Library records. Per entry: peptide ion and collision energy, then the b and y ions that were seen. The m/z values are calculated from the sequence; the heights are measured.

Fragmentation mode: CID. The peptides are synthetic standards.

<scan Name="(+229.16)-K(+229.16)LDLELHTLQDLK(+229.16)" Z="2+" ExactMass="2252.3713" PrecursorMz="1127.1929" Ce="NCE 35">
<m_z>376.276 473.792 489.360 585.879 587.428 604.387 654.408 700.512 704.932 732.445 777.440 815.539 825.503 833.982 845.529 883.017 928.623 939.559 946.577 1057.666 1083.636 1170.750 1196.720 1307.809 1325.763 1408.856 1438.847 1521.940 1553.874 1649.999 1666.958 1765.026 1878.110</m_z>
<int>18 6 67 7 17 12 7 10 5 12 3 100 7 5 21 20 18 14 26 49 55 26 30 24 15 5 65 9 16 18 19 76 21</int>
<label>"y1+" "y6++" "y2+" "b6++" "b1+" "y3+" "b7++" "b2+" "b8++" "y4+" "y11++" "b3+" "b10++" "y12++" "y5+" "b11++" "b4+" "b12++" "y6+" "b5+" "y7+" "b6+" "y8+" "b7+" "y9+" "b8+" "y10+" "b9+" "y11+" "b10+" "y12+" "b11+" "b12+"</label>
</scan>

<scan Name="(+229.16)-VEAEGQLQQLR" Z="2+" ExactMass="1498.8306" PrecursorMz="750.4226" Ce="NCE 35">
<m_z>288.203 329.239 416.262 458.281 529.318 544.320 586.307 657.404 658.361 715.382 785.463 842.484 843.441 956.525 971.527 1042.564 1084.584 1171.607 1212.642 1325.726</m_z>
<int>4 41 7 63 28 15 1 19 93 13 8 100 97 45 34 81 28 85 19 22</int>
<label>"y2+" "b1+" "y3+" "b2+" "b3+" "y4+" "y10++" "y5+" "b4+" "b5+" "y6+" "y7+" "b6+" "b7+" "y8+" "y9+" "b8+" "y10+" "b9+" "b10+"</label>
</scan>

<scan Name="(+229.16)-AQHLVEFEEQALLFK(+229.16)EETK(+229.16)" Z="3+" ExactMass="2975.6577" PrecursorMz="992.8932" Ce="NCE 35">
<m_z>301.207 340.208 376.276 389.742 429.266 454.264 477.323 527.798 546.837 566.325 592.319 606.366 620.371 656.840 676.913 679.409 720.870 733.455 735.409 756.388 768.974 778.477 812.930 833.003 869.472 897.524 907.520 943.006 962.046 1035.580 1054.588 1092.667 1100.101 1121.635 1149.635 1183.631 1186.157 1206.177 1239.735 1250.678 1274.707 1301.202 1312.673 1338.736 1352.819 1440.732 1465.903 1511.769 1536.940 1624.853 1664.999 1737.937 1794.041 1885.006 1923.084</m_z>
<int>13 6 39 10 39 19 48 10 26 65 29 39 48 32 52 84 94 35 61 94 23 77 26 48 13 52 71 32 74 52 23 68 87 81 74 45 84 52 97 100 100 29 39 35 65 16 32 29 16 23 10 23 6 10 3</int>
<label>"b1+" "b4++" "y1+" "b5++" "b2+" "b6++" "y2+" "b7++" "y5++" "b3+" "b8++" "y3+" "y6++" "b9++" "y7++" "b4+" "b10++" "y8++" "y4+" "b11++" "y9++" "b5+" "b12++" "y10++" "b13++" "y11++" "b6+" "b14++" "y12++" "y13++" "b7+" "y5+" "y14++" "b15++" "y15++" "b8+" "b16++" "y16++" "y6+" "b17++" "y17++" "b18++" "b9+" "y18++" "y7+" "b10+" "y8+" "b11+" "y9+" "b12+" "y10+" "b13+" "y11+" "b14+" "y12+"</label>
</scan>

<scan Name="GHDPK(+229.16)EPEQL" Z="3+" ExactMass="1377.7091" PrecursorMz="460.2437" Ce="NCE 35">
<m_z>132.102 155.561 195.088 260.160 310.115 382.716 389.203 407.167 447.238 486.256 486.782 495.764 535.308 560.285 592.822 615.298 624.315</m_z>
<int>1 2 1 8 3 14 4 3 90 31 9 6 5 47 2 7 100</int>
<label>"y1+" "b3++" "b2+" "y2+" "b3+" "b5++" "y3+" "b4+" "b6++" "y4+" "y6++" "b7++" "y7++" "b8++" "y8++" "y5+" "b9++"</label>
</scan>

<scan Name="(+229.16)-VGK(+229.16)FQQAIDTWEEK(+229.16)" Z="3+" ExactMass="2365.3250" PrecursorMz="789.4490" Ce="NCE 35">
<m_z>329.239 372.263 376.276 445.797 505.318 509.826 518.761 573.855 575.303 609.374 610.822 634.361 665.916 674.851 723.429 743.518 773.953 820.440 866.993 890.586 921.488 931.514 991.043 996.036 1018.645 1019.554 1036.515 1146.703 1149.599 1217.741 1220.636 1330.825 1348.695 1445.852</m_z>
<int>2 2 9 2 13 10 2 22 1 47 4 17 31 3 100 2 16 15 8 2 37 17 1 12 6 17 23 2 8 2 5 2 2 2</int>
<label>"b1+" "b3++" "y1+" "b4++" "y2+" "b5++" "y6++" "b6++" "y7++" "b7++" "y8++" "y3+" "b8++" "y9++" "b9++" "b3+" "b10++" "y4+" "b11++" "b4+" "y5+" "b12++" "y12++" "b13++" "b5+" "y13++" "y6+" "b6+" "y7+" "b7+" "y8+" "b8+" "y9+" "b9+"</label>
</scan>

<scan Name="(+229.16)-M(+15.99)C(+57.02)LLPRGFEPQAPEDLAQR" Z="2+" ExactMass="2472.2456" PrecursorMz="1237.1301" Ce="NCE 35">
<m_z>487.299 602.326 650.320 731.368 763.404 828.421 855.932 860.457 871.950 899.458 912.474 936.471 969.016 993.984 1016.558 1049.031 1050.526 1073.580 1086.045 1124.569 1150.074 1220.648 1253.612 1349.691 1400.680 1457.702 1574.802 1645.839 1710.856 1823.940 1871.935 1986.961</m_z>
<int>86 17 2 2 7 7 4 2 1 10 2 2 4 9 8 6 4 5 5 100 3 23 2 57 6 11 4 6 5 3 14 53</int>
<label>"y4+" "y5+" "b3+" "y6+" "b4+" "y7+" "y15++" "b5+" "b13++" "y8+" "y16++" "b14++" "y17++" "b15++" "b6+" "y18++" "b16++" "b7+" "b17++" "y10+" "b18++" "b8+" "y11+" "b9+" "y12+" "y13+" "b11+" "b12+" "y15+" "y16+" "b14+" "b15+"</label>
</scan>

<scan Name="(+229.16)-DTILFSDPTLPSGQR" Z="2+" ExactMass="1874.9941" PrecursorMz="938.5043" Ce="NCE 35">
<m_z>345.197 446.245 544.284 559.329 657.368 672.413 819.481 855.468 906.513 970.495 1021.540 1057.527 1204.596 1219.641 1317.680 1332.725 1430.764 1531.812</m_z>
<int>3 4 8 7 2 11 8 100 8 2 76 6 8 2 7 5 2 3</int>
<label>"b1+" "b2+" "y5+" "b3+" "y6+" "b4+" "b5+" "y8+" "b6+" "y9+" "b7+" "y10+" "y11+" "b9+" "y12+" "b10+" "y13+" "y14+"</label>
</scan>

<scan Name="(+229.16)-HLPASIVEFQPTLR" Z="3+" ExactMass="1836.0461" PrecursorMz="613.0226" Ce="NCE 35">
<m_z>288.203 324.705 367.229 368.221 381.219 389.251 424.763 445.740 474.297 480.313 486.303 495.274 538.819 551.816 595.332 648.403 676.382 679.377 735.435 761.430 775.432 831.974 848.519 890.473 947.588 989.541 1076.630</m_z>
<int>1 5 1 10 4 1 31 2 58 6 71 13 100 3 2 6 67 2 6 42 1 3 15 36 5 15 3</int>
<label>"y2+" "b4++" "b1+" "b5++" "y6++" "y3+" "b6++" "y7++" "b7++" "b2+" "y4+" "y8++" "b8++" "y9++" "y10++" "b4+" "b10++" "y12++" "b5+" "y6+" "b12++" "b13++" "b6+" "y7+" "b7+" "y8+" "b8+"</label>
</scan>

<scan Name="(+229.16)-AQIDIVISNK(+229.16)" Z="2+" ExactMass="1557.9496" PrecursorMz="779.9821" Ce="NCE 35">
<m_z>301.207 376.276 429.266 490.319 542.350 577.351 657.377 690.435 770.461 789.503 869.529 902.587 982.613 1017.614 1069.646 1130.698 1183.688 1258.757</m_z>
<int>13 19 28 13 15 46 100 39 37 25 41 61 29 31 6 16 7 13</int>
<label>"b1+" "y1+" "b2+" "y2+" "b3+" "y3+" "b4+" "y4+" "b5+" "y5+" "b6+" "y6+" "b7+" "y7+" "b8+" "y8+" "b9+" "y9+"</label>
</scan>